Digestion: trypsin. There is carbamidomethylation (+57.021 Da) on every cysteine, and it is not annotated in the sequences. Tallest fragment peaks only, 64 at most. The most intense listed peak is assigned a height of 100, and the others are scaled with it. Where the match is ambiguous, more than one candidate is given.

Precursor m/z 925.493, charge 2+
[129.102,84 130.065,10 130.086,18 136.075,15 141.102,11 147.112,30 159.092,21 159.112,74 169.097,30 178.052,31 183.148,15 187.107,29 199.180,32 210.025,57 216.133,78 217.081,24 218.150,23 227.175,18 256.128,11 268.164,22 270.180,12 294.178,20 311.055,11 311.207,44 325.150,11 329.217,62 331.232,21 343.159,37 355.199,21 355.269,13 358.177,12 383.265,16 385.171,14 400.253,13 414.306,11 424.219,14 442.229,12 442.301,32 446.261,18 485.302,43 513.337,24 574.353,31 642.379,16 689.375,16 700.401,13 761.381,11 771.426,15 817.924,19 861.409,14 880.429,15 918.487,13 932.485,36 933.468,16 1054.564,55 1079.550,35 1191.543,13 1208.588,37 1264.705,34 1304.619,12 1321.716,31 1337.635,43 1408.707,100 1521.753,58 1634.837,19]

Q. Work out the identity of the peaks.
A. 129.102 (y1-H2O) | 130.086 (y1-NH3) | 147.112 (y1) | 159.092 (immonium W) | 199.180 (int(IL-CO)) | 216.133 (b2) | 218.150 (y2) | 227.175 (int(IL)) | 311.207 (b3-H2O) | 329.217 (b3) | 331.232 (y3) | 355.269 (int(KIL)) | 414.306 (a4) | 442.301 (b4) | 446.261 (y4) | 513.337 (b5) | 574.353 (y5) | 642.379 (b6) | 689.375 (y6) | 761.381 (y13^2) | 771.426 (b7) | 817.924 (y14^2) | 918.487 (b8) | 932.485 (y8) | 1079.550 (y9) | 1208.588 (y10) | 1337.635 (y11) | 1521.753 (y13) | 1634.837 (y14)

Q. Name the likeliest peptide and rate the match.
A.
1. SKILAEEFGWDKDLAK (99%)

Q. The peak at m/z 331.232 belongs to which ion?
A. It is y3 at m/z 331.232: the last 3 residues (LAK), charge 1+.

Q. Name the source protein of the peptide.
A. Elongation factor 2 (LOS1, Q9ASR1), residues 617 to 632 (not unique: other genes encoding it, 5).

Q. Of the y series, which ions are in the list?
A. y1, y2, y3, y4, y5, y6, y8, y9, y10, y11, y13 and y14.

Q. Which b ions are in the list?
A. b2, b3, b4, b5, b6, b7 and b8.